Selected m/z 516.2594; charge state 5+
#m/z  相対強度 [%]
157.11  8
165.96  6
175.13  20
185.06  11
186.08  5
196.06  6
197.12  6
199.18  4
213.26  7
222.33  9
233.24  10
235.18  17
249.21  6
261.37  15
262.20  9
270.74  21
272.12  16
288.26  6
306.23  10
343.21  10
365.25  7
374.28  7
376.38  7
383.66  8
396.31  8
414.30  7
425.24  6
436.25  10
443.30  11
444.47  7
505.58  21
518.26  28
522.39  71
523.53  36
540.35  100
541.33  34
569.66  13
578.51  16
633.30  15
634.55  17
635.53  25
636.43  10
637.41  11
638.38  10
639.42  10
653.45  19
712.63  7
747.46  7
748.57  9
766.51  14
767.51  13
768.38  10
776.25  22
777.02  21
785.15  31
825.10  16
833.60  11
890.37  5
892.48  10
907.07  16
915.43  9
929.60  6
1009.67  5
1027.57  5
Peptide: no reliable match
Observed mass: 2576.261 Da

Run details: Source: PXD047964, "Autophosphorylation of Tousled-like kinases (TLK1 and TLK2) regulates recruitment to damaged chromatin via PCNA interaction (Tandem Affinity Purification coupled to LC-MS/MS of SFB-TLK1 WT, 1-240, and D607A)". The sample originates from Homo sapiens. Sample details: strain: HEK293T; material: cells; treatment: tandem affinity purification with SFB-TLK1 bait; extract: streptavidin and S-protein affinity purified complexes. Digest: trypsin. The peptides were measured on Orbitrap Fusion Lumos. Expect fragment mass errors of up to 0.5 m/z.